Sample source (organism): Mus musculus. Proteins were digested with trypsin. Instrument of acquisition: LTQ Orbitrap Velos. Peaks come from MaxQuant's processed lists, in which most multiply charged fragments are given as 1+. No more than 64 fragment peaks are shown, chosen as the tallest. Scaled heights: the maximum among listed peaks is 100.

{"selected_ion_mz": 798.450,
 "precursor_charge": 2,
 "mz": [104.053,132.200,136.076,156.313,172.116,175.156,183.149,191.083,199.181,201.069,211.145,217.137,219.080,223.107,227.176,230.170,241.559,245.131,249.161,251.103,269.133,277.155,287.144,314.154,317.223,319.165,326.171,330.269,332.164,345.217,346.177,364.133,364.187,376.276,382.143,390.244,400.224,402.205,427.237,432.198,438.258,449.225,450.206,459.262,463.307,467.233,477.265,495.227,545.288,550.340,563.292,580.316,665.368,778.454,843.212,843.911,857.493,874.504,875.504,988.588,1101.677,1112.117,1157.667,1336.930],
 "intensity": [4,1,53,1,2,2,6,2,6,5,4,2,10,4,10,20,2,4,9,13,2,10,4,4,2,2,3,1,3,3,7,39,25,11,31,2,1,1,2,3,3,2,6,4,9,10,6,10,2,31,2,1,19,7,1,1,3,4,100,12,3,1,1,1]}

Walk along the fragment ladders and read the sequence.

The precursor ion (m/z 798.450, charge 2+) has a neutral mass of 1594.885 Da.

From a start of water plus a proton (19.018), the y ions read from the C-terminal end:
y1 376.276: +357.258 = K(+229.16)
y2 463.307: +87.031 = S
y3 550.340: +87.033 = S
y4 665.368: +115.028 = D
y5 778.454: +113.086 = L/I
y6 875.504: +97.050 = P
y7 988.588: +113.084 = L/I
y8 1101.677: +113.089 = L/I
Subtract the last y ion from the whole peptide (MH+): 494.22 = a gap (residues unknown)

b series, read from the N-terminus, starting from a proton (1.007):
b2 219.080: +218.073 = perhaps A + M(+15.99), or M + S (order unknown)
b3 382.143: +163.063 = Y
b4 495.227: +113.084 = L/I

From these steps alone: [gap 218.073]YLLLPLDSSK[+229.1629]. Leu and Ile weigh the same, so both are written L.

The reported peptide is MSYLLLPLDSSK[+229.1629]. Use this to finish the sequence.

218.073: MS, 218.073 by calculation
Whole peptide: calculated 1594.884 Da, measured 1594.885.

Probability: 99%
Peak labels:
  104.053 imm M
  136.076 imm Y
  183.149 int. LP-CO
  191.083 a2
  199.181 int. LL-CO
  201.069 b2-H2O
  211.145 int. LP
  219.080 b2
  223.107 int. SY-CO
  227.176 int. LL
  230.170 cleaved tag
  249.161 int. YL-CO
  251.103 int. SY
  277.155 int. YL
  326.171 int. PLD
  346.177 int. SYL-H2O
  364.133 b3-H2O
  364.187 int. SYL
  376.276 y1
  382.143 b3
  438.258 y6++
  463.307 y2
  467.233 a4
  495.227 b4
  550.340 y3
  665.368 y4
  778.454 y5
  857.493 y6-H2O
  875.504 y6
  988.588 y7
  1101.677 y8